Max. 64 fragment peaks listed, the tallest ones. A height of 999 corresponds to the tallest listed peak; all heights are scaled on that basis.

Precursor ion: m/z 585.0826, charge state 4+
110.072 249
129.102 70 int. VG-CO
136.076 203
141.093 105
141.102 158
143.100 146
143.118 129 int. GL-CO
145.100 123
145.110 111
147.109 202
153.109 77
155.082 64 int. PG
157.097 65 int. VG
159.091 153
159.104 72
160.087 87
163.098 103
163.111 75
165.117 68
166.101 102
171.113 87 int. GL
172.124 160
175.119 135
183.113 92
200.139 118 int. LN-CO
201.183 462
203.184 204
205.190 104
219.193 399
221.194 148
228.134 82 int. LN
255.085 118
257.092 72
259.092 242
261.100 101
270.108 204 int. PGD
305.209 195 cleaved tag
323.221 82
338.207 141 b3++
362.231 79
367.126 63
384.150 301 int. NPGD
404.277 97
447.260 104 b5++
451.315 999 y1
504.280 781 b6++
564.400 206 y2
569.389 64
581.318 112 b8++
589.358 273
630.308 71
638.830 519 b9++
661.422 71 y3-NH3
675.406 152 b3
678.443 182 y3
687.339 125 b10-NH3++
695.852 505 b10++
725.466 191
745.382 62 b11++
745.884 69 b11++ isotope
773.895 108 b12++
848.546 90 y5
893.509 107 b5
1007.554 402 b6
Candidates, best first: {"[iTRAQ8plex]-RVDFANPGDNVGLNIK[iTRAQ8plex]": "99%"}
PTMs: an iTRAQ 8-plex tag on the N-terminus and an iTRAQ 8-plex tag on K16 | Elemental formula: C89[13C]14H169N29[15N]2O30 | Mass error: -2.1 ppm | Explained intensity: 54% | Backbone bonds with an ion: 11 of 15 | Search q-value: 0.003 | Measured neutral mass: 2336.301 Da | Stretches of unproven order: R1-D3, F4-A5, P7-G8

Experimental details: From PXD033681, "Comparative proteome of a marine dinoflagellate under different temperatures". Taxon: Prorocentrum donghaiense. Recorded for this sample: material: cells; medium: K medium in filtered seawater (30 psu); itraq mix: 19, 22, 25 and 28 °C, two biological replicates each. Digestion enzyme: trypsin. Measured on Q Exactive (HCD).